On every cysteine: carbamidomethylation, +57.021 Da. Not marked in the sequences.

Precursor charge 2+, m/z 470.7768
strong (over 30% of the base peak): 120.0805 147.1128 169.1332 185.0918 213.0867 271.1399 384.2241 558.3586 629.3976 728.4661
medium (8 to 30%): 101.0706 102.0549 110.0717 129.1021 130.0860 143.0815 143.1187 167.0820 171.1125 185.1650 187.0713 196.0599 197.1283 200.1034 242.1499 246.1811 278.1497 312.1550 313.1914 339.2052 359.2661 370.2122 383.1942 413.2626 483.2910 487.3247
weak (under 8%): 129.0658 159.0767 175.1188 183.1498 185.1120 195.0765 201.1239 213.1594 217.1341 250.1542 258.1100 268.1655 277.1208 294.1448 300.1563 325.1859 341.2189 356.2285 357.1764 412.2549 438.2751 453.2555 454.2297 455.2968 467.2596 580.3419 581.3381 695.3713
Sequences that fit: {"DPVAAQLVK": "very strong"}
Modifications: none | Calculated mass: 939.5389 Da | Share of listed intensity explained: 77% | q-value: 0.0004 | Protein match: ABC transporter, periplasmic substrate-binding protein (Rmet_1211, Q1LP29) | Neutral mass: 939.539 Da | Specificity: one end was not made by the enzyme | Order not shown by the fragments: none
Peaks accounted for:
101.0706: immonium Q
129.1021: y1-H2O
130.0860: y1-NH3
143.0815: AA internal
143.1187: VA-CO internal
147.1128: y1
169.1332: PV-CO internal
171.1125: VA internal
185.0918: a2
185.1650: LV-CO internal
195.0765: b2-H2O
197.1283: PV internal
200.1034: AQ internal
213.0867: b2
213.1594: LV internal
242.1499: QL internal
246.1811: y2
268.1655: PVA internal
271.1399: AAQ internal
294.1448: b3-H2O
312.1550: b3
339.2052: PVAA internal
341.2189: QLV internal
359.2661: y3
383.1942: b4
384.2241: AAQL internal
412.2549: AQLV internal
413.2626: y8^2
454.2297: b5
467.2596: PVAAQ internal
487.3247: y4
558.3586: y5
580.3419: PVAAQL internal
629.3976: y6
695.3713: b7
728.4661: y7

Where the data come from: Derived from Cupriavidus metallidurans CH34. Recorded for this sample: medium: Tris-buffered mineral salt medium with sodium gluconate. The protease used was trypsin. Measured on Orbitrap Exploris 480 (HCD).